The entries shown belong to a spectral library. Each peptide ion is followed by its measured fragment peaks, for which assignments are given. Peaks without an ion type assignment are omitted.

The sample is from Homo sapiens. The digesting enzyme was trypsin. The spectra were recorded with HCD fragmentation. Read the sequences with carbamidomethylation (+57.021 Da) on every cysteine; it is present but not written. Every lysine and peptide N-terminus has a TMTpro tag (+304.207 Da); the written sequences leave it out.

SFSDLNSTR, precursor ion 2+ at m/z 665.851
112.087 5 imm. R-17
120.081 3 imm. F
158.092 12 y1-17
175.119 36 y1
259.140 7 y2-17
276.167 8 y2
305.215 17 cleaved tag
346.172 4 y3-17
363.199 8 y3
392.248 10 b1
460.216 13 y4-17
477.241 6 y4
539.315 6 b2
573.299 4 y5-17
590.325 100 y5
626.348 4 b3
656.848 3 p-18^2+
688.327 4 y6-17
705.351 5 y6
741.375 58 b4
792.381 6 y7
854.460 12 b5
939.451 10 y8
968.505 7 b6
ID confidence: 99%

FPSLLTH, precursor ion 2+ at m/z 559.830
110.071 60 imm. H
120.081 7 imm. F
156.076 100 y1
167.081 2 internal-PS-18
185.092 2 internal-PS
215.139 2 internal-LT
239.113 15 y2-18
257.124 24 y2
280.164 2 internal-PSL-18
298.176 5 internal-PSL
305.215 9 cleaved tag
370.209 2 y3
411.260 2 internal-PSLL
424.288 10 a1
452.283 40 b1
608.372 2 a3
618.356 9 b3-18
636.368 18 b3
667.380 2 y6
721.455 8 a4
731.441 4 b4-18
749.451 13 b4
862.531 3 b5
ID confidence: 95%